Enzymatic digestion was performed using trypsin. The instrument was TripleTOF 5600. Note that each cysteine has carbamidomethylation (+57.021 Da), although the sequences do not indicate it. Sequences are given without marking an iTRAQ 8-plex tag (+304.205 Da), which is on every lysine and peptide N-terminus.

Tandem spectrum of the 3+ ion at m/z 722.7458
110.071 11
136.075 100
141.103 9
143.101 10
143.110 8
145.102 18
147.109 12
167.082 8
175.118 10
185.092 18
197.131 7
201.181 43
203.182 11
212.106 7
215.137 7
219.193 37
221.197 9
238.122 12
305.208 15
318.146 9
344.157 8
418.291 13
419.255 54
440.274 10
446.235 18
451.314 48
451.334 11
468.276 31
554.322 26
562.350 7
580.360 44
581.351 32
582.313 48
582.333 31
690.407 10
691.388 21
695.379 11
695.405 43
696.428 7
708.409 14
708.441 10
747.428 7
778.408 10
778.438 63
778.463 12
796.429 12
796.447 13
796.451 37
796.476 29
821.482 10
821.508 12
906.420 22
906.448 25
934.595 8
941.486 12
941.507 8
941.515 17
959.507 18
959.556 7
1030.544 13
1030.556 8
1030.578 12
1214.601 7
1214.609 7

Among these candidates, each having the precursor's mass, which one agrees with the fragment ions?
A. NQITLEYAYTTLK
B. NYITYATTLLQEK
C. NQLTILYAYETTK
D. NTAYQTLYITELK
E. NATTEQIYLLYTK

B fits best. For the b and y ions, the match counts are 3 for A, 11 for B, 2 for C, 2 for D and 2 for E.

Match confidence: 99%
Ions assigned:
  451.31 y1 +K
  580.36 y2 +E
  708.41 y3 +Q
  821.51 y4 +L
  934.60 y5 +L
  419.26 b1 +N
  582.31 b2 +Y
  695.41 b3 +I
  796.45 b4 +T
  959.51 b5 +Y
  1030.56 b6 +A
  562.35 y2-H2O
  690.41 y3-H2O
  691.39 y3-NH3
  778.44 b4-H2O
  941.51 b5-H2O
  554.32 a2
  215.14 internal IT
  136.08 imm Y